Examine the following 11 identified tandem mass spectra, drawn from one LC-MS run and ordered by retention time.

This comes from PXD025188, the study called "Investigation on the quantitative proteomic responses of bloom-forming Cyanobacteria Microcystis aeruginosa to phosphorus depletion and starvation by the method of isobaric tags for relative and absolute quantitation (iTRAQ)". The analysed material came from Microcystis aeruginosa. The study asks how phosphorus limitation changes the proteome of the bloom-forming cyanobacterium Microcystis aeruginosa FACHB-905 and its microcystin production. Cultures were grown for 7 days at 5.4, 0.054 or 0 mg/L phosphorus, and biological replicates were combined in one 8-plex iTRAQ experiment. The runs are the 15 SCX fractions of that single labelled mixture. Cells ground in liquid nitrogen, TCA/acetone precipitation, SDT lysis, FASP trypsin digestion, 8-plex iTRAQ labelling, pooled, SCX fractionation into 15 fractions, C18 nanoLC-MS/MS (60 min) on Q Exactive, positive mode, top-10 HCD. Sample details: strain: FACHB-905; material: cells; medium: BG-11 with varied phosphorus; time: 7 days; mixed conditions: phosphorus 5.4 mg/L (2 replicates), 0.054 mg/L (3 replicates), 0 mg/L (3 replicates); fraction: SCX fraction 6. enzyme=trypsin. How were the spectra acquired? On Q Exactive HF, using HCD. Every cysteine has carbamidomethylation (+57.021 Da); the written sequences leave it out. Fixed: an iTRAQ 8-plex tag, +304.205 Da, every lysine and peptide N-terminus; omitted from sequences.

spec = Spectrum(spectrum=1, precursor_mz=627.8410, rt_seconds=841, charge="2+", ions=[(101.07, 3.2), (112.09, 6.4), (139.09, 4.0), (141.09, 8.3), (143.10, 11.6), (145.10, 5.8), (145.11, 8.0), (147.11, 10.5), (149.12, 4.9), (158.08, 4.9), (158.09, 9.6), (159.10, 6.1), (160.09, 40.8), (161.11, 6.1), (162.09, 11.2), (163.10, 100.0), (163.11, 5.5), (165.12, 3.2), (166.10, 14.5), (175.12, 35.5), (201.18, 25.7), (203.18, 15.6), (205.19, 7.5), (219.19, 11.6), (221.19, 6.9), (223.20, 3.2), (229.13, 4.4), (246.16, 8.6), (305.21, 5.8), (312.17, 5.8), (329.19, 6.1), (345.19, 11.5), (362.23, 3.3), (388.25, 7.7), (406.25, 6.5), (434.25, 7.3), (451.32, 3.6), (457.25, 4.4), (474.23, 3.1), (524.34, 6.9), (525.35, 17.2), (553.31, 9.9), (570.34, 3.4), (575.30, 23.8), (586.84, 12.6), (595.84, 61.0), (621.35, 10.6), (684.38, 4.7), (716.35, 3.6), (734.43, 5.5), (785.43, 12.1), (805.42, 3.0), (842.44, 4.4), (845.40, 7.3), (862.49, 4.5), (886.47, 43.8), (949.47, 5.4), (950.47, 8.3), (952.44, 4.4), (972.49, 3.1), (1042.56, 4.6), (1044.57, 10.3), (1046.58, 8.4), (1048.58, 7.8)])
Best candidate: TTNLQM[+15.9949]AR
Reliability: 90%
Other contenders: nothing close
Modified residues: oxidation on M6 | Formula: C44[13C]7H91N16[15N]O17S | Error: -2.4 ppm | Bond coverage: 6 of 7 | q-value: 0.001 | Precursor neutral mass: 1253.667 Da | Order not fixed by the main ion series: T2-N3
Fragment assignments:
imm(Q): 101.07
imm(R-NH3): 112.09
y1-NH3: 158.09
y1: 175.12
y2-NH3: 229.13
y2: 246.16
y3-CH4SO: 329.19
b1: 406.25
y4-CH4SO: 457.25
y5-CH4SO: 570.34
prec-CH4SO++: 595.84
b3: 621.35
y6-CH4SO: 684.38
b4: 734.43
y7-CH4SO: 785.43
b5: 862.49

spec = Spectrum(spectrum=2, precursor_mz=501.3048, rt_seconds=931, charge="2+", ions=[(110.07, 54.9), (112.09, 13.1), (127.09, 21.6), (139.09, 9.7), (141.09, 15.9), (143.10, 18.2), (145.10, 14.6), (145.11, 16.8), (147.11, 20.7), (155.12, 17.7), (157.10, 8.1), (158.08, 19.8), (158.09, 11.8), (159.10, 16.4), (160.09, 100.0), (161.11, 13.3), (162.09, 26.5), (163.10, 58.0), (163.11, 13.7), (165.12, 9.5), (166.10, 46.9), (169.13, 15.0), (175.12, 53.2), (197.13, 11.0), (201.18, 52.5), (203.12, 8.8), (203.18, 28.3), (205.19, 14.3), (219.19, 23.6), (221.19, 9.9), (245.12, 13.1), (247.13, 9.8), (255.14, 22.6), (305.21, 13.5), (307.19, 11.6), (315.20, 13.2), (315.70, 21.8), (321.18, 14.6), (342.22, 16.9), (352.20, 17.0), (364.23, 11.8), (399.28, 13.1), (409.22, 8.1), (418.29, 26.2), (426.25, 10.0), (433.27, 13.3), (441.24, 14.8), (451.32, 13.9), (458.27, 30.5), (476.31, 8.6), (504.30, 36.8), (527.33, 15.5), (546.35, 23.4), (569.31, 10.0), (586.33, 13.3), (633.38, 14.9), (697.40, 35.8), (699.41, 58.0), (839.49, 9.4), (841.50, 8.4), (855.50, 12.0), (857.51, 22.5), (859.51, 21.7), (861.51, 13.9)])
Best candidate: SALGPPR
Reliability: 90%
Other contenders: nothing close
Modified residues: only the fixed ones | Formula: C37[13C]7H76N13[15N]O12 | Error: -2.2 ppm | Bond coverage: 3 of 6 | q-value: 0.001 | Precursor neutral mass: 1000.595 Da | Order not fixed by the main ion series: S1-L3
Fragment assignments:
imm(R-NH3): 112.09
y1-NH3: 158.09
y1: 175.12
y2-NH3: 255.14
y3-NH3: 352.20
y4-NH3: 409.22
y4: 426.25
b4: 633.38

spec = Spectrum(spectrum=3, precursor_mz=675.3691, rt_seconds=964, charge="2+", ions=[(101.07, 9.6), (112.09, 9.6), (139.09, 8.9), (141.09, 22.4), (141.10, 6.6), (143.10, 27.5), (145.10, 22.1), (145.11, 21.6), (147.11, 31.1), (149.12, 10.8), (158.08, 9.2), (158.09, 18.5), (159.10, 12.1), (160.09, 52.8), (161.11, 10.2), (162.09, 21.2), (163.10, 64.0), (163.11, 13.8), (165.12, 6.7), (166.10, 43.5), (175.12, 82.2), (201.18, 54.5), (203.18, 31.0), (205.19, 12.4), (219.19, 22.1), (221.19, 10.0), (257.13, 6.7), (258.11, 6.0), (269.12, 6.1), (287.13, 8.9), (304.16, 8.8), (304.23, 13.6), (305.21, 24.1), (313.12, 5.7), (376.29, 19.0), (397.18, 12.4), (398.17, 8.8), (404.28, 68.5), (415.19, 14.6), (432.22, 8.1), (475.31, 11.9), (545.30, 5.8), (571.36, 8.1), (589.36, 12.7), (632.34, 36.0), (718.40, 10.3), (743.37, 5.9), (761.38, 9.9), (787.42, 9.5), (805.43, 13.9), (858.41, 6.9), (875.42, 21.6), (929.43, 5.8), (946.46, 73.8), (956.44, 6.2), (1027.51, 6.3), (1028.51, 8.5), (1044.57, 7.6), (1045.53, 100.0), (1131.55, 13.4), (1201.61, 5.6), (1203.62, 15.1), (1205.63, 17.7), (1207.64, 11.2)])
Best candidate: VANESIQER
Reliability: 99%
Other contenders: nothing close
Modified residues: only the fixed ones | Formula: C49[13C]7H96N17[15N]O20 | Error: -1.3 ppm | Bond coverage: 8 of 8 | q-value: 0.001 | Precursor neutral mass: 1348.724 Da | Order not fixed by the main ion series: none
Fragment assignments:
imm(Q): 101.07
imm(R-NH3): 112.09
y1-NH3: 158.09
y1: 175.12
y2-NH3: 287.13
y2: 304.16
a1: 376.29
b1: 404.28
y3-NH3: 415.19
y3: 432.22
b2: 475.31
y4: 545.30
b3: 589.36
y5: 632.34
b4: 718.40
y6-H2O: 743.37
y6: 761.38
b5-H2O: 787.42
b5: 805.43
y7-NH3: 858.41
y7: 875.42
y8-NH3: 929.43
y8: 946.46

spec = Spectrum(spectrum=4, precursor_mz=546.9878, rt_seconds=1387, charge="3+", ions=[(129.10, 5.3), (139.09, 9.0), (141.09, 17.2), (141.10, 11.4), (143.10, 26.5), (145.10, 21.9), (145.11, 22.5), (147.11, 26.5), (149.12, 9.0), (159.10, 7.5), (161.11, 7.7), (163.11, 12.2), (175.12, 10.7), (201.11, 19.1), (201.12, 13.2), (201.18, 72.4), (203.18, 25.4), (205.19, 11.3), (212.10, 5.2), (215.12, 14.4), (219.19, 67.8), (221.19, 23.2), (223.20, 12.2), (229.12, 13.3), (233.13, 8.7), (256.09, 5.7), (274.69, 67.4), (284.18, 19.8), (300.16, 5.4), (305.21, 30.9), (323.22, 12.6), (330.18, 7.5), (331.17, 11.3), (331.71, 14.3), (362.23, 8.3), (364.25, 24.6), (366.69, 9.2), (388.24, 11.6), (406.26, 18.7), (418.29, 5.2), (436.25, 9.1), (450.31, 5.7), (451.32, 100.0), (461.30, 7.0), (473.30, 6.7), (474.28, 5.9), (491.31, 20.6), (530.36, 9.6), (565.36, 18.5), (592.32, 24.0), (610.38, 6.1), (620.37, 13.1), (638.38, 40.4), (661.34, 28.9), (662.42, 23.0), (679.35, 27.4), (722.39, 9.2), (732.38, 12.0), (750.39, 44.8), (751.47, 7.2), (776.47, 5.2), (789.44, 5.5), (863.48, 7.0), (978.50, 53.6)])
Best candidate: TGESALDLPK
Reliability: 99%
Other contenders: nothing close
Modified residues: only the fixed ones | Formula: C58[13C]14H123N17[15N]2O23 | Error: -2.1 ppm | Bond coverage: 8 of 9 | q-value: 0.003 | Precursor neutral mass: 1637.942 Da | Order not fixed by the main ion series: G2-E3
Fragment assignments:
y2++: 274.69
internal-ALD: 300.16
cleaved tag: 305.21
b1: 406.26
y1: 451.32
b3: 592.32
b4-H2O: 661.34
b4: 679.35
a5: 722.39
b5-H2O: 732.38
b5: 750.39
y4: 776.47
b6: 863.48
b7: 978.50

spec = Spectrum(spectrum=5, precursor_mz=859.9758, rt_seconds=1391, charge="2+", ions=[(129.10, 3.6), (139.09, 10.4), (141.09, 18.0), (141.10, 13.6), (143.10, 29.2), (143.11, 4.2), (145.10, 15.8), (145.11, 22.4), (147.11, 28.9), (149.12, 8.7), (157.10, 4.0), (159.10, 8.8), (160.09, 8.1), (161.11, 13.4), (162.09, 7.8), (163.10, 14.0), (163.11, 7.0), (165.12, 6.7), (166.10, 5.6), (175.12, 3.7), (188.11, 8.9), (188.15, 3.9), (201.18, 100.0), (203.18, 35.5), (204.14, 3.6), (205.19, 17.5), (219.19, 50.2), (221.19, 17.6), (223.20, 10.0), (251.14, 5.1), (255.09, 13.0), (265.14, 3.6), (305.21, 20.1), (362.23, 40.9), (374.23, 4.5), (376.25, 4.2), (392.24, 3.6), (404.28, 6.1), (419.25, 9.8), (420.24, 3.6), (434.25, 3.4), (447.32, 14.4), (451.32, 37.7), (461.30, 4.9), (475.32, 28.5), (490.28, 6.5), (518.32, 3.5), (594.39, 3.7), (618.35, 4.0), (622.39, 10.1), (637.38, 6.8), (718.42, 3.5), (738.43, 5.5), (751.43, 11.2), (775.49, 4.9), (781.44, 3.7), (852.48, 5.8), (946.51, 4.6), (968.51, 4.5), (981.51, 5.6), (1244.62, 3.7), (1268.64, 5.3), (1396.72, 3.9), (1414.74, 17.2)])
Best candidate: GIFETETGEK
Reliability: 99%
Other contenders: nothing close
Modified residues: only the fixed ones | Formula: C62[13C]14H123N17[15N]2O25 | Error: +1.3 ppm | Bond coverage: 8 of 9 | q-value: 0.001 | Precursor neutral mass: 1717.937 Da | Order not fixed by the main ion series: G8-E9
Fragment assignments:
cleaved tag: 305.21
b1: 362.23
a2: 447.32
y1: 451.32
b2: 475.32
a3: 594.39
b3: 622.39
y3: 637.38
y4: 738.43
b4: 751.43
b5: 852.48
y6: 968.51
b6: 981.51
y8: 1244.62
b9: 1268.64

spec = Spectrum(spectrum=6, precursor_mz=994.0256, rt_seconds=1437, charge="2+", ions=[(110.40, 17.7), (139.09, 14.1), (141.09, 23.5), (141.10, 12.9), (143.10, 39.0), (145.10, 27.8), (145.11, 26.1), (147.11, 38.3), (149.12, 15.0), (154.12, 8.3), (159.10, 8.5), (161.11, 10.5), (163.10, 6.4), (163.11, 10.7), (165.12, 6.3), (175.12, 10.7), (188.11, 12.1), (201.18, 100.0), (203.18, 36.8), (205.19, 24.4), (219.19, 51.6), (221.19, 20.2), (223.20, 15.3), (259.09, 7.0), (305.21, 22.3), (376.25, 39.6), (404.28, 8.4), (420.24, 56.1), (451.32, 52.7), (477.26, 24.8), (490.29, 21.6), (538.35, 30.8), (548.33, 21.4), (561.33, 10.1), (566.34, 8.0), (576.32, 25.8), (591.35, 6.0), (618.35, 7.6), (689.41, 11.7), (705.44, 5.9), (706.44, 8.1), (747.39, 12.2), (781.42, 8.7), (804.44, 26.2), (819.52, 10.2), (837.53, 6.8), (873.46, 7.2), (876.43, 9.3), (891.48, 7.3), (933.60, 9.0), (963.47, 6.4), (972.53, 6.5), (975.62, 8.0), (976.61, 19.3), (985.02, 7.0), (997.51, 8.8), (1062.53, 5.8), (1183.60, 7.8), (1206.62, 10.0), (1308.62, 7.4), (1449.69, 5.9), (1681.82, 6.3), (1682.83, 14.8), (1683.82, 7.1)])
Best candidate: DGVLDSVTDQDSK
Reliability: 99%
Other contenders: nothing close
Modified residues: only the fixed ones | Formula: C69[13C]14H139N21[15N]2O32 | Error: -0.0 ppm | Bond coverage: 10 of 12 | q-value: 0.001 | Precursor neutral mass: 1986.037 Da | Order not fixed by the main ion series: T8-D9, Q10-D11
Fragment assignments:
cleaved tag: 305.21
b1: 420.24
y1: 451.32
b2: 477.26
y2: 538.35
a3: 548.33
b3: 576.32
b4: 689.41
y11-NH3++: 747.39
y4: 781.42
b5: 804.44
b6-H2O: 873.46
b6: 891.48
b7-H2O: 972.53
prec-H2O++: 985.02
y6: 997.51
y8: 1183.60
b9: 1206.62
b11: 1449.69

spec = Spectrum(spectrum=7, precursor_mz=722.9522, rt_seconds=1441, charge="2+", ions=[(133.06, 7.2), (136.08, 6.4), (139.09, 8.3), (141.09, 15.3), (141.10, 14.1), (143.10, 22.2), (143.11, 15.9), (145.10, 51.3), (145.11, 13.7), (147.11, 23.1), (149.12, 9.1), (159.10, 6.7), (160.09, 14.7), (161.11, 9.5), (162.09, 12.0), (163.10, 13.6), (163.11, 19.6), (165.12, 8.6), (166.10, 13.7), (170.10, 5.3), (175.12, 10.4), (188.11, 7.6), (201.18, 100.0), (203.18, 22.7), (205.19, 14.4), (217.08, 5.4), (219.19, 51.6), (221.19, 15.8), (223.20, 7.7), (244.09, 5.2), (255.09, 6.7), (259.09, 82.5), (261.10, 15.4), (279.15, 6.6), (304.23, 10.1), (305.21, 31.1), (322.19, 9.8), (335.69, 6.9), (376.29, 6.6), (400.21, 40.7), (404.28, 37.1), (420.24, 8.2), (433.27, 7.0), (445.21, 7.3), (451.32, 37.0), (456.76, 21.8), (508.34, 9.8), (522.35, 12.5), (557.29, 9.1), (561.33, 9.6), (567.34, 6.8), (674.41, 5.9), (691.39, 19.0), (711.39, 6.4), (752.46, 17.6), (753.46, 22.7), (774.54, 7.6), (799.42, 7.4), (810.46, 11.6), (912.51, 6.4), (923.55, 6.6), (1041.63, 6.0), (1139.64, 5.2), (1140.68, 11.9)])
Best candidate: VYSGVLAK
Reliability: 90%
Other contenders: nothing close
Modified residues: only the fixed ones | Formula: C53[13C]14H113N15[15N]2O17 | Error: -0.8 ppm | Bond coverage: 6 of 7 | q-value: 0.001 | Precursor neutral mass: 1443.890 Da | Order not fixed by the main ion series: S3-G4
Fragment assignments:
imm(Y): 136.08
cleaved tag: 305.21
a1: 376.29
b1: 404.28
y1: 451.32
y2: 522.35
b2: 567.34
b4: 711.39
b5: 810.46
b6: 923.55
y7: 1041.63

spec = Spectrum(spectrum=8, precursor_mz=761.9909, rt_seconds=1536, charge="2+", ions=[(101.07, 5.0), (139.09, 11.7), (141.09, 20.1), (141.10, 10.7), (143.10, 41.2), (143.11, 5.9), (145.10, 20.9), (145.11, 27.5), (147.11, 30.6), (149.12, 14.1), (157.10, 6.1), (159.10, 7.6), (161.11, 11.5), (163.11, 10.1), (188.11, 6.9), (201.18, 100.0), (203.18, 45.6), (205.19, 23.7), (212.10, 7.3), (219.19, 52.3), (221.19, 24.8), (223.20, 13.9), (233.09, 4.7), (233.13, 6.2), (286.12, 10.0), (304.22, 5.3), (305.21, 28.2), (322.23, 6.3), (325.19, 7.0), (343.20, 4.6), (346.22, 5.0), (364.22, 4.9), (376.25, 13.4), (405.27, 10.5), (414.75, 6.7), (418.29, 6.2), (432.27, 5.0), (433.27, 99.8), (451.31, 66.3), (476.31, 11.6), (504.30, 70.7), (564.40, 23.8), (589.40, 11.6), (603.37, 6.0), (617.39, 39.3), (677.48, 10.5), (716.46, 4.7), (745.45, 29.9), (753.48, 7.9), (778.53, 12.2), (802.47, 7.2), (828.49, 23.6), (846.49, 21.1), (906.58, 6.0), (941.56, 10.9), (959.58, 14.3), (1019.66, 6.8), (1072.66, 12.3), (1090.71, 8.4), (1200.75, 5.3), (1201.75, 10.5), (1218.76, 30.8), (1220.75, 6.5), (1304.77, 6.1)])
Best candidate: QAIQTILK
Reliability: 99%
Other contenders: nothing close
Modified residues: only the fixed ones | Formula: C55[13C]14H123N17[15N]2O18 | Error: -2.1 ppm | Bond coverage: 7 of 7 | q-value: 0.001 | Precursor neutral mass: 1521.967 Da | Order not fixed by the main ion series: none
Fragment assignments:
imm(Q): 101.07
cleaved tag: 305.21
internal-IQT-H2O: 325.19
internal-IQT: 343.20
a1: 405.27
b1: 433.27
y1: 451.31
a2: 476.31
b2: 504.30
y2: 564.40
a3: 589.40
b3: 617.39
y3: 677.48
b4: 745.45
prec-NH3++: 753.48
y4: 778.53
b5-H2O: 828.49
b5: 846.49
y5: 906.58
b6-H2O: 941.56
b6: 959.58
y6: 1019.66
b7: 1072.66
y7: 1090.71

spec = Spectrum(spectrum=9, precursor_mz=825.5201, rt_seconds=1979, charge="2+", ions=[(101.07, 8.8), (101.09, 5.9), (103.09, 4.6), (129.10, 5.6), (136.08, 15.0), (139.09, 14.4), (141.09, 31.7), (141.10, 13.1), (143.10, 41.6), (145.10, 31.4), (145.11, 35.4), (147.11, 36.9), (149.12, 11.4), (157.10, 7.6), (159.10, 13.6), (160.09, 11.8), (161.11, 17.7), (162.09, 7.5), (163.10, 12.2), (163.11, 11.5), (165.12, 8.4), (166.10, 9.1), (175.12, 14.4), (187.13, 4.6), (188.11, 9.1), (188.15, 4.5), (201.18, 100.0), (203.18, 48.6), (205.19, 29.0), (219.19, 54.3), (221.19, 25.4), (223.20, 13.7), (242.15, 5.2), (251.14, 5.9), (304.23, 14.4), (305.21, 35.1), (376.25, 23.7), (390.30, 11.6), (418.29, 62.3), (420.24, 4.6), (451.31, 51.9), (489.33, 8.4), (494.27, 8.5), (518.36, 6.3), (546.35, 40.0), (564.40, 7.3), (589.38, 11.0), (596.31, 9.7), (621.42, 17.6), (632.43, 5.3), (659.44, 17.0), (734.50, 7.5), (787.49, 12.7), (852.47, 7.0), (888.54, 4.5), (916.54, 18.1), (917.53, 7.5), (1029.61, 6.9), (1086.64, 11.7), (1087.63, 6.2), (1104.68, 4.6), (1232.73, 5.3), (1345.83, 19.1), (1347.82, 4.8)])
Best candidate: LQLQELGLK
Reliability: 99%
Other contenders: nothing close
Modified residues: only the fixed ones | Formula: C61[13C]14H132N18[15N]2O20 | Error: -4.9 ppm | Bond coverage: 8 of 8 | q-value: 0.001 | Precursor neutral mass: 1649.026 Da | Order not fixed by the main ion series: none
Fragment assignments:
imm(Q): 101.07
cleaved tag: 305.21
a1: 390.30
b1: 418.29
y1: 451.31
a2: 518.36
b2: 546.35
y2: 564.40
y3: 621.42
b3: 659.44
y4: 734.50
b4: 787.49
a5: 888.54
b5: 916.54
b6: 1029.61
b7: 1086.64
y7: 1104.68
y8: 1232.73

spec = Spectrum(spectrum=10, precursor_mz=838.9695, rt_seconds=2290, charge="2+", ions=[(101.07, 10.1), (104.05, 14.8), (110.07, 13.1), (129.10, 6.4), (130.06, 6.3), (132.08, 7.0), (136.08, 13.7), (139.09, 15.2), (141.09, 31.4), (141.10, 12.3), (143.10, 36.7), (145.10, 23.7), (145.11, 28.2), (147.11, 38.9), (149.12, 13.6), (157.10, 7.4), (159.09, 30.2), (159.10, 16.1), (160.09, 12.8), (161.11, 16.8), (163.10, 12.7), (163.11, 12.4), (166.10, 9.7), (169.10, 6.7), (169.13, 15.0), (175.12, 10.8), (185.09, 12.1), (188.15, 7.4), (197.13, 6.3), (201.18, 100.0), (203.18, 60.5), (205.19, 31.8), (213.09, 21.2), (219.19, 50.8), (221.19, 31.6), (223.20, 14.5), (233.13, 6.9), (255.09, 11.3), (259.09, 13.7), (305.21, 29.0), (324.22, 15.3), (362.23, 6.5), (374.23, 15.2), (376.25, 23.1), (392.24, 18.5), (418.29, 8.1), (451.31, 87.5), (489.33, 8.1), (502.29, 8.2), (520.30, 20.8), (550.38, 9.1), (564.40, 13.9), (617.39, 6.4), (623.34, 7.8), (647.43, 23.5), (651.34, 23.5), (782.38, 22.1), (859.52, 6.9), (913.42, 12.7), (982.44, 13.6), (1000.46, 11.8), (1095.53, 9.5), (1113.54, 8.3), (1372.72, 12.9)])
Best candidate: SQMMMSLLK
Reliability: 99%
Other contenders: nothing close
Modified residues: only the fixed ones | Formula: C58[13C]14H129N17[15N]2O19S3 | Error: -2.4 ppm | Bond coverage: 8 of 8 | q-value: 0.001 | Precursor neutral mass: 1675.924 Da | Order not fixed by the main ion series: none
Fragment assignments:
imm(Q): 101.07
imm(M): 104.05
cleaved tag: 305.21
b1: 392.24
y1: 451.31
b2-H2O: 502.29
b2: 520.30
y2: 564.40
a3: 623.34
b3: 651.34
b4: 782.38
b5: 913.42
b6-H2O: 982.44
b6: 1000.46
b7-H2O: 1095.53
b7: 1113.54

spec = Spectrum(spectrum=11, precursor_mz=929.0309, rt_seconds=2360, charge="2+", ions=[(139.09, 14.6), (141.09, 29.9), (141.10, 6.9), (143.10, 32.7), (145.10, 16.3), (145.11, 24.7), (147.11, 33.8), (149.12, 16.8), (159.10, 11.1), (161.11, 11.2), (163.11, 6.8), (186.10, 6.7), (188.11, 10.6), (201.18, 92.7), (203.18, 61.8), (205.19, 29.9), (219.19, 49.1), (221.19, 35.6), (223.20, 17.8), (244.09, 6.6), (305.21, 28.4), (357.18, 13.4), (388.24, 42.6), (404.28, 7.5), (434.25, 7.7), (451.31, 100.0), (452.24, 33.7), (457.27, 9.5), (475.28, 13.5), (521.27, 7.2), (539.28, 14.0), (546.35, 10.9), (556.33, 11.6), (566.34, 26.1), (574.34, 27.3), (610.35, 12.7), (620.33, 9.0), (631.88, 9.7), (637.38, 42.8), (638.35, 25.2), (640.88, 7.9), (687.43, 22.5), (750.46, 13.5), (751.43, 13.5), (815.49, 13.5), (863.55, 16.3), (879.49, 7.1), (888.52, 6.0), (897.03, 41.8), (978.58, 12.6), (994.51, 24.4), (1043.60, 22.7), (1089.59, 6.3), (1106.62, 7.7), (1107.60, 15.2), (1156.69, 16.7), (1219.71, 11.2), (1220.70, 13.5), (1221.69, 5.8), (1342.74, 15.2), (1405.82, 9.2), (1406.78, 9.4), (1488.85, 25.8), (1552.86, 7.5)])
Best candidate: M[+15.9949]SVLQDLIADK
Reliability: 99%
Other contenders: nothing close
Modified residues: oxidation on M1 | Formula: C67[13C]14H141N19[15N]2O25S | Error: -3.6 ppm | Bond coverage: 10 of 10 | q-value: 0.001 | Precursor neutral mass: 1856.047 Da | Order not fixed by the main ion series: none
Fragment assignments:
cleaved tag: 305.21
internal-LQD: 357.18
y1: 451.31
b1: 452.24
b2-CH4SO: 475.28
b2-H2O: 521.27
b2: 539.28
y2: 566.34
b3-CH4SO: 574.34
a3: 610.35
b3-H2O: 620.33
y3: 637.38
b3: 638.35
b4-CH4SO: 687.43
y4: 750.46
b4: 751.43
b5-CH4SO: 815.49
y5: 863.55
b5: 879.49
prec-CH4SO++: 897.03
y6: 978.58
b6: 994.51
b7-CH4SO: 1043.60
b7-H2O: 1089.59
y7: 1106.62
b7: 1107.60
b8-CH4SO: 1156.69
y8: 1219.71
b8: 1220.70
b10-CH4SO: 1342.74
y10: 1405.82